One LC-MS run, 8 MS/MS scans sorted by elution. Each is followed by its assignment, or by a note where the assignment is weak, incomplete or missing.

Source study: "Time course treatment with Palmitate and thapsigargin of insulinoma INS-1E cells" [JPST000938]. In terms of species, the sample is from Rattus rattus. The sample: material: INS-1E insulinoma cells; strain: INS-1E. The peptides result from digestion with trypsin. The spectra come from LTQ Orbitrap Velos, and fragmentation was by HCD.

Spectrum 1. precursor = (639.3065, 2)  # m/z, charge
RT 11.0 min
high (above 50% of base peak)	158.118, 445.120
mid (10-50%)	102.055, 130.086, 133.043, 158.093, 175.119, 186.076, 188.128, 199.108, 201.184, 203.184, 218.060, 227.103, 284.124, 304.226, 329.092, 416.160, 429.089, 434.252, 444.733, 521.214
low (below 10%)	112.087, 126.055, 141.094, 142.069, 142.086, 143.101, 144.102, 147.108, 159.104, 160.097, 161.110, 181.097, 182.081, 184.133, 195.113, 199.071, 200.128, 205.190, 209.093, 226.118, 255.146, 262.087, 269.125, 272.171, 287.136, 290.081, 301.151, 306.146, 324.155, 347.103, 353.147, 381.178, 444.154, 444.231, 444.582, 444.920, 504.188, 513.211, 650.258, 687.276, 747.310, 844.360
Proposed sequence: [+304.2054]-EPPEGC[+57.0215]ER, 95%
Mods: an iTRAQ 8-plex tag on the N-terminus and carbamidomethylation on C6
Chemical formula: C45[13C]7H84N15[15N]O19S
Observed mass: 1276.598 Da
Peak identities:
175.119	y1
521.214	y4
650.258	y5
747.310	y6
844.360	y7
434.252	b1
158.093	y1-NH3
287.136	y2-NH3
504.188	y4-NH3
102.055	immonium E
112.087	immonium R-NH3
133.043	immonium C(cam)

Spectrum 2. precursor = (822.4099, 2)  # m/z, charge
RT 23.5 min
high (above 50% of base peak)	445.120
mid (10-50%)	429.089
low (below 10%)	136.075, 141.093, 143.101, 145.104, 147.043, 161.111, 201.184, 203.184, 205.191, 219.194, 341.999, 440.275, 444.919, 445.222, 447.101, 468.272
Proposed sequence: unidentified
Observed mass: 1642.805 Da

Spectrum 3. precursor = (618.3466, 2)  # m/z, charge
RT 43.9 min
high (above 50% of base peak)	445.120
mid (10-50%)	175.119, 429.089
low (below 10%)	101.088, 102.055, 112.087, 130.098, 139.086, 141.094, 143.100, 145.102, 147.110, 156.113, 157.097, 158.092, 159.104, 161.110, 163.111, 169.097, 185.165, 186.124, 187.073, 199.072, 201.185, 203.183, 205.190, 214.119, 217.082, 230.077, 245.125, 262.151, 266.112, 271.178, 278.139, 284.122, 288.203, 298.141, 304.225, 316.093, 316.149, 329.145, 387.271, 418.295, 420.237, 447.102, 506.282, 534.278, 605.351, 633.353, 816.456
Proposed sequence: [+304.2054]-DNVSEVLR, 95%
Mods: an iTRAQ 8-plex tag on the N-terminus
Chemical formula: C45[13C]7H90N15[15N]O18
Protein: Bromodomain adjacent to zinc finger domain, 2A (Baz2a, A0ABK0LBX1)
Observed mass: 1234.679 Da
Peak identities:
175.119	y1
288.203	y2
387.271	y3
816.456	y7
420.237	b1
534.278	b2
633.353	b3
158.092	y1-NH3
271.178	y2-NH3
506.282	a2
605.351	a3
298.141	int. VSE-H2O
316.149	int. VSE
102.055	immonium E
112.087	immonium R-NH3

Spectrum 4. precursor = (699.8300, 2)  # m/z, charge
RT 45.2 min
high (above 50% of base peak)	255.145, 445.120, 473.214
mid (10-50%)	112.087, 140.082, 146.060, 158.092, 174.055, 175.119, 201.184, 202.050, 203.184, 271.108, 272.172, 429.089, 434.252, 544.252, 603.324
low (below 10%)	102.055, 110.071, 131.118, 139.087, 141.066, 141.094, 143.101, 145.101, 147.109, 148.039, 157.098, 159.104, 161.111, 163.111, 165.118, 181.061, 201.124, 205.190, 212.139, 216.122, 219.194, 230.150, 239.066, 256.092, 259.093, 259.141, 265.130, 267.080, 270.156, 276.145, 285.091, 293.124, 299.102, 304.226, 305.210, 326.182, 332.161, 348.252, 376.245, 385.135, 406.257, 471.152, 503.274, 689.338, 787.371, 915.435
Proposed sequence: not identified
Observed mass: 1397.645 Da

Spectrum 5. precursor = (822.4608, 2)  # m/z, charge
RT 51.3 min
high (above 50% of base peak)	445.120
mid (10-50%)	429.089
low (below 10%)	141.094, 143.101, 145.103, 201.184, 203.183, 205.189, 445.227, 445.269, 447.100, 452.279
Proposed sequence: unassigned
Observed mass: 1642.907 Da

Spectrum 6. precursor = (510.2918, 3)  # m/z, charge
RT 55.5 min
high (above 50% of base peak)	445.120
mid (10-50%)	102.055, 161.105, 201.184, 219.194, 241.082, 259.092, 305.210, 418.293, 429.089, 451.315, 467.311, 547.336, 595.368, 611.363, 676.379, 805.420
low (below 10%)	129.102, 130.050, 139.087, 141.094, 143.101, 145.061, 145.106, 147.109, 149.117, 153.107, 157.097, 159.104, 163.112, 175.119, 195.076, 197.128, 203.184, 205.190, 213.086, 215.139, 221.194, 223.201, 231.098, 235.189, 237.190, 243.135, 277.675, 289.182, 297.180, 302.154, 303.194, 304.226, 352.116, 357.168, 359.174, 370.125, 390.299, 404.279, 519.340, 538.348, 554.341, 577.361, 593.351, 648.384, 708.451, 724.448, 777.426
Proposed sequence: no peptide assigned
Observed mass: 1527.854 Da

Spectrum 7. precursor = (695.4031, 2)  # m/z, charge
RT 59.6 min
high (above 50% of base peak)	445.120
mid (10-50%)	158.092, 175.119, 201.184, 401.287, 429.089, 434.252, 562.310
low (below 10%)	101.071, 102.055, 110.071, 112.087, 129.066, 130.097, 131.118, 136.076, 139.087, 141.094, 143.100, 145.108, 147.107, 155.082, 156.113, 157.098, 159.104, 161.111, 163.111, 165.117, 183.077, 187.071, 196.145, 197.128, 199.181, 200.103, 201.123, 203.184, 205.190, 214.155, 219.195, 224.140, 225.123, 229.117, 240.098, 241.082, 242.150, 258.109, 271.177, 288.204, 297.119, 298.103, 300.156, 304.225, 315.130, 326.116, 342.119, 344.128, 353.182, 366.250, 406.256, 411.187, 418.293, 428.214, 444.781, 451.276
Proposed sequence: [+304.2054]-EQLQADLLR, 80%
Observed mass: 1388.792 Da
Peak identities:
175.119	y1
288.204	y2
401.287	y3
434.252	b1
562.310	b2
158.092	y1-NH3
271.177	y2-NH3
406.256	a1
300.156	int. ADL
315.130	int. QAD
428.214	int. LQAD
101.071	immonium Q
102.055	immonium E
112.087	immonium R-NH3

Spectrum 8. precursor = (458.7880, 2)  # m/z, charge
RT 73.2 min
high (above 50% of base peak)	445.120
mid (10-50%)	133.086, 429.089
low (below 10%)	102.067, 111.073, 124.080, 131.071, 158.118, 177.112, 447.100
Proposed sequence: no peptide assigned
Observed mass: 915.561 Da